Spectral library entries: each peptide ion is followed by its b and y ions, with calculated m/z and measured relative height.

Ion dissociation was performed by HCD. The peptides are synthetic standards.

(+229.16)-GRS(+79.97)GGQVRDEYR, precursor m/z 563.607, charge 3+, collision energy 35
175.119 : 0.37 <y(1)>
222.150 : 0.05 <b(2)++>
305.649 : 0.04 <b(3)++>
338.182 : 1.00 <y(2)>
419.214 : 0.05 <y(6)++>
426.700 : 0.03 <b(6)++>
443.293 : 0.06 <b(2)>
467.225 : 0.36 <y(3)>
511.754 : 0.04 <y(8)++>
540.265 : 0.19 <y(9)++>
582.252 : 0.07 <y(4)>
611.798 : 0.26 <b(9)++>
676.320 : 0.19 <b(10)++>
757.851 : 0.07 <b(11)++>

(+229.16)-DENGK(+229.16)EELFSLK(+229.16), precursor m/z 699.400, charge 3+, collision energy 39
345.197 : 0.86 <b(1)>
376.276 : 1.00 <y(1)>
474.240 : 0.17 <b(2)>
489.360 : 0.28 <y(2)>
501.785 : 0.09 <b(5)++>
566.306 : 0.20 <b(6)++>
576.392 : 0.43 <y(3)>
588.283 : 0.11 <b(3)>
630.827 : 0.64 <b(7)++>
645.304 : 0.08 <b(4)>
687.369 : 0.29 <b(8)++>
723.460 : 0.33 <y(4)>
754.958 : 0.16 <y(9)++>
760.904 : 0.17 <b(9)++>
804.419 : 0.18 <b(10)++>
811.980 : 0.06 <y(10)++>
836.544 : 0.15 <y(5)>
860.962 : 0.06 <b(11)++>
876.501 : 0.18 <y(11)++>
965.587 : 0.11 <y(6)>
1094.630 : 0.08 <y(7)>
1260.647 : 0.08 <b(7)>

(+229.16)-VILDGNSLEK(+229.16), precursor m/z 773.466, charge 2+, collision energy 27
329.239 : 0.80 <b(1)>
376.276 : 0.44 <y(1)>
442.323 : 0.57 <b(2)>
505.318 : 0.20 <y(2)>
555.407 : 0.29 <b(3)>
609.351 : 0.02 <y(9)++>
618.402 : 0.08 <y(3)>
670.434 : 1.00 <b(4)>
705.434 : 0.11 <y(4)>
727.455 : 0.06 <b(5)>
819.477 : 0.06 <y(5)>
841.498 : 0.09 <b(6)>
876.499 : 0.80 <y(6)>
928.530 : 0.07 <b(7)>
991.526 : 0.27 <y(7)>
1041.614 : 0.06 <b(8)>
1104.610 : 0.28 <y(8)>
1170.657 : 0.12 <b(9)>
1217.694 : 0.32 <y(9)>

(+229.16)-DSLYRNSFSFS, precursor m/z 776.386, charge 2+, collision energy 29
106.050 : 0.02 <y(1)>
253.118 : 0.30 <y(2)>
340.150 : 0.06 <y(3)>
345.197 : 0.93 <b(1)>
432.229 : 0.20 <b(2)>
432.742 : 0.28 <b(5)++>
487.219 : 0.02 <y(4)>
489.764 : 0.23 <b(6)++>
533.280 : 0.25 <b(7)++>
545.313 : 0.27 <b(3)>
606.814 : 0.26 <b(8)++>
650.330 : 1.00 <b(9)++>
688.294 : 0.02 <y(6)>
708.377 : 0.27 <b(4)>
723.864 : 0.98 <b(10)++>
844.395 : 0.07 <y(7)>
864.478 : 0.05 <b(5)>
1007.458 : 0.08 <y(8)>
1120.542 : 0.07 <y(9)>
1207.574 : 0.39 <y(10)>
1212.621 : 0.05 <b(8)>
1299.653 : 0.08 <b(9)>

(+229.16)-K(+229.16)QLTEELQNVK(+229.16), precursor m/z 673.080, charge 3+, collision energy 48
294.218 : 0.24 <b(1)++>
358.247 : 0.53 <b(2)++>
376.276 : 1.00 <y(1)>
414.789 : 0.32 <b(3)++>
465.313 : 0.39 <b(4)++>
475.344 : 0.33 <y(2)>
529.834 : 0.58 <b(5)++>
587.428 : 0.33 <b(1)>
589.387 : 0.31 <y(3)>
594.355 : 0.47 <b(6)++>
650.897 : 0.07 <b(7)++>
715.487 : 0.21 <b(2)>
717.446 : 0.10 <y(4)>
828.571 : 0.11 <b(3)>
830.530 : 0.06 <y(5)>
929.618 : 0.06 <b(4)>
1058.661 : 0.06 <b(5)>
1187.704 : 0.05 <b(6)>

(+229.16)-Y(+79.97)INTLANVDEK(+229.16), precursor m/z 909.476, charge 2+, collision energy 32
376.276 : 0.49 <y(1)>
473.200 : 0.46 <b(1)>
505.318 : 1.00 <y(2)>
586.284 : 0.24 <b(2)>
620.345 : 0.30 <y(3)>
700.327 : 0.21 <b(3)>
719.414 : 0.13 <y(4)>
801.375 : 0.14 <b(4)>
833.457 : 0.28 <y(5)>
904.494 : 0.46 <y(6)>
914.459 : 0.24 <b(5)>
985.496 : 0.21 <b(6)>
1017.578 : 0.15 <y(7)>
1099.539 : 0.13 <b(7)>
1118.625 : 0.13 <y(8)>
1198.607 : 0.10 <b(8)>
1232.668 : 0.17 <y(9)>
1313.634 : 0.27 <b(9)>
1345.752 : 0.12 <y(10)>
1442.677 : 0.09 <b(10)>

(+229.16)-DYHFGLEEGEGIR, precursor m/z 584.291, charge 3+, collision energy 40
175.119 : 0.29 <y(1)>
288.203 : 0.02 <y(2)>
323.163 : 0.71 <b(3)++>
345.197 : 0.63 <b(1)>
396.698 : 0.15 <b(4)++>
425.208 : 0.53 <b(5)++>
474.267 : 0.03 <y(4)>
481.750 : 0.04 <b(6)++>
508.260 : 1.00 <b(2)>
531.289 : 0.30 <y(5)>
546.272 : 0.04 <b(7)++>
610.793 : 0.01 <b(8)++>
645.319 : 0.43 <b(3)>
660.331 : 0.20 <y(6)>
789.374 : 0.19 <y(7)>
792.388 : 0.02 <b(4)>
849.409 : 0.03 <b(5)>
902.458 : 0.07 <y(8)>
959.479 : 0.25 <y(9)>
1106.548 : 0.08 <y(10)>

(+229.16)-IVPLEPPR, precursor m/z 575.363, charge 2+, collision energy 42
175.119 : 0.39 <y(1)>
272.172 : 0.07 <y(2)>
343.254 : 0.75 <b(1)>
369.224 : 1.00 <y(3)>
442.323 : 0.73 <b(2)>
498.267 : 0.02 <y(4)>
539.375 : 0.03 <b(3)>
611.351 : 0.02 <y(5)>
652.460 : 0.15 <b(4)>
708.404 : 0.21 <y(6)>
781.502 : 0.17 <b(5)>
807.472 : 0.10 <y(7)>

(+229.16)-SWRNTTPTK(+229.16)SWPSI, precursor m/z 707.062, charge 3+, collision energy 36
219.134 : 0.22 <y(2)>
316.187 : 1.00 <y(3)>
330.195 : 0.22 <b(3)++>
488.264 : 0.22 <b(6)++>
502.266 : 0.11 <y(4)>
765.943 : 0.22 <b(9)++>
809.459 : 0.56 <b(10)++>
902.499 : 0.44 <b(11)++>
1144.656 : 0.11 <y(8)>

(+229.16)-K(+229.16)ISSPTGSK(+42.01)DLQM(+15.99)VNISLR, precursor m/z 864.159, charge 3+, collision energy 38
175.119 : 0.52 <y(1)>
288.203 : 0.12 <y(2)>
294.218 : 0.22 <b(1)++>
350.760 : 0.19 <b(2)++>
375.235 : 0.41 <y(3)>
394.276 : 0.43 <b(3)++>
437.792 : 0.48 <b(4)++>
486.318 : 0.03 <b(5)++>
488.319 : 0.15 <y(4)>
536.842 : 0.26 <b(6)++>
565.353 : 0.23 <b(7)++>
587.428 : 0.31 <b(1)>
602.362 : 0.31 <y(5)>
608.869 : 0.21 <b(8)++>
693.922 : 0.16 <b(9)++>
700.512 : 0.13 <b(2)>
701.430 : 0.25 <y(6)>
751.435 : 1.00 <b(10)++>
787.544 : 0.12 <b(3)>
807.977 : 0.17 <b(11)++>
848.466 : 0.07 <y(7)>
872.006 : 0.09 <b(12)++>
874.576 : 0.23 <b(4)>
976.524 : 0.04 <y(8)>
1072.677 : 0.04 <b(6)>
1089.609 : 0.04 <y(9)>
1129.698 : 0.05 <b(7)>
1204.635 : 0.02 <y(10)>
1216.730 : 0.06 <b(8)>
1501.863 : 0.03 <b(10)>

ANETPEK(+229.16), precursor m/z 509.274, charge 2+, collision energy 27
186.087 : 0.17 <b(2)>
315.130 : 0.13 <b(3)>
352.213 : 0.07 <y(4)++>
376.276 : 0.06 <y(1)>
416.178 : 0.18 <b(4)>
505.318 : 0.04 <y(2)>
602.371 : 1.00 <y(3)>
703.419 : 0.14 <y(4)>
832.461 : 0.04 <y(5)>

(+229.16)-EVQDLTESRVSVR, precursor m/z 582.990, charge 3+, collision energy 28
175.119 : 0.18 <y(1)>
274.187 : 0.01 <y(2)>
352.214 : 0.41 <y(6)++>
359.213 : 0.04 <b(1)>
361.219 : 0.02 <y(3)>
416.735 : 0.02 <y(7)++>
460.288 : 0.03 <y(4)>
467.259 : 0.02 <y(8)++>
523.801 : 1.00 <y(9)++>
581.315 : 0.01 <y(10)++>
586.340 : 0.03 <b(3)>
644.341 : 0.03 <b(9)++>
645.344 : 0.02 <y(11)++>
693.875 : 0.01 <b(10)++>
694.878 : 0.05 <y(12)++>
701.367 : 0.47 <b(4)>
737.391 : 0.07 <b(11)++>
786.925 : 0.13 <b(12)++>
814.451 : 0.04 <b(5)>
915.498 : 0.01 <b(6)>
1044.541 : 0.05 <b(7)>